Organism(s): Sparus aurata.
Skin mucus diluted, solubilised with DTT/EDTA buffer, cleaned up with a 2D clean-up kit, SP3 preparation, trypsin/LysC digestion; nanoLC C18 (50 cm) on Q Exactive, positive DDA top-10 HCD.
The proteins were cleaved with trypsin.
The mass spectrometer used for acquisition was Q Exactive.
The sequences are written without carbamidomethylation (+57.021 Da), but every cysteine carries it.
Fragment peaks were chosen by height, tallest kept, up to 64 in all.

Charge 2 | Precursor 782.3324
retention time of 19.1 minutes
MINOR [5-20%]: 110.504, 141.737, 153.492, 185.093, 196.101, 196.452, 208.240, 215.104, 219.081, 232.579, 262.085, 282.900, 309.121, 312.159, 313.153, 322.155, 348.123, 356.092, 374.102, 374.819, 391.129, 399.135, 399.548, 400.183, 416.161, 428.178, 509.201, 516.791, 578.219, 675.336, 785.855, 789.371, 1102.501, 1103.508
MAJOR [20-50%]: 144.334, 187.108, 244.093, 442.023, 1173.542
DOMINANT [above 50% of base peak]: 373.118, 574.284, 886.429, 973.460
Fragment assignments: y5 at 574.284, y6 at 675.336, y7 at 789.371, y8 at 886.429, y9 at 973.460, y10 at 1102.501, y11 at 1173.542, b2 at 244.093, b3 at 391.129, b3-H2O at 373.118, b3-NH3 at 374.102, int. SP at 185.093, int. M[Oxidation]A at 219.081, int. NM[Oxidation] at 262.085, int. PNT at 313.153, int. M[Oxidation]AE at 348.123, int. SPNT at 400.183, int. ESPN at 428.178, y10 isotope at 1103.508
Ranking:
- ENM[Oxidation]AESPNTPNTDK (99%)
Formula: C61H98N18O28S
Monoisotopic mass: 1562.6519 Da
Precursor mass error: -1.0 ppm
Share of listed intensity explained: 65%
Backbone bonds with an ion: 8 of 13
Source protein: Protein phosphatase 1 regulatory subunit (ppp1r12c, A0A671TMA3)
Stretches of unproven order: E1-N2, P10-K14